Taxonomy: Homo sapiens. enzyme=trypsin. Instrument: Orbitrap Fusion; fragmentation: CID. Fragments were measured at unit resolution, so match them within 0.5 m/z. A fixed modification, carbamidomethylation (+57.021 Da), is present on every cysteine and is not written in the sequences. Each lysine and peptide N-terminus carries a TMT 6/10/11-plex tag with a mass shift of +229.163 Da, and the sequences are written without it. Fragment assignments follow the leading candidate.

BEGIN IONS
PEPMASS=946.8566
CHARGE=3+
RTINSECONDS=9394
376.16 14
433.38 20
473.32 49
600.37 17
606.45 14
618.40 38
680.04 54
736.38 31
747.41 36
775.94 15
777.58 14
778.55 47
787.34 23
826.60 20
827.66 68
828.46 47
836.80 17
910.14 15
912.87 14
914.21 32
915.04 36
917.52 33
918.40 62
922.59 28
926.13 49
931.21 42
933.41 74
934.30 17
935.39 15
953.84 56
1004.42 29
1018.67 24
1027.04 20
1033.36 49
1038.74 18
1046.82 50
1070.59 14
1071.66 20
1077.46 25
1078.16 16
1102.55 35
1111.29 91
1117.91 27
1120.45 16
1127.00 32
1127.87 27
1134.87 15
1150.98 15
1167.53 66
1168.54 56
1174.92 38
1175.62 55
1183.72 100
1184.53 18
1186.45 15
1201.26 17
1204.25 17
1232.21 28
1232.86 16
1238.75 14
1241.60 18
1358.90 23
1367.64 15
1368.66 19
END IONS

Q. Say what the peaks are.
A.
- y1 +K, 376.16
- y2 +G, 433.38
- y4 +QG, 618.40
- y5 +E, 747.41
- y6 +W, 933.41
- y7 +A, 1004.42
- y8 +Y, 1167.53
- y10 +TV, 1367.64
- b11, 1358.90
- b11^2+, 680.04
- b12^2+ +L, 736.38
- b13^2+ +T, 787.34
- b14^2+ +V, 836.80
- b16^2+ +YA, 953.84
- b17^2+ +W, 1046.82
- b18^2+ +E, 1111.29
- b19^2+ +Q, 1175.62
- b21^2+ +GG, 1232.21
- y4-H2O, 600.37
- y17-H2O^2+, 1070.59
- y14^2+ or b15^2+, 918.40
- y6 isotope, 934.30
- y8 isotope, 1168.54

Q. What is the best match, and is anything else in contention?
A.
  GSLPPQHGLELLTVYAWEQGGK (almost certain)

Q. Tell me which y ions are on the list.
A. y1, y2, y4, y5, y6, y7, y8 and y10.

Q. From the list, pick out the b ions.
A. b11, b12, b13, b14, b16, b17, b18, b19 and b21.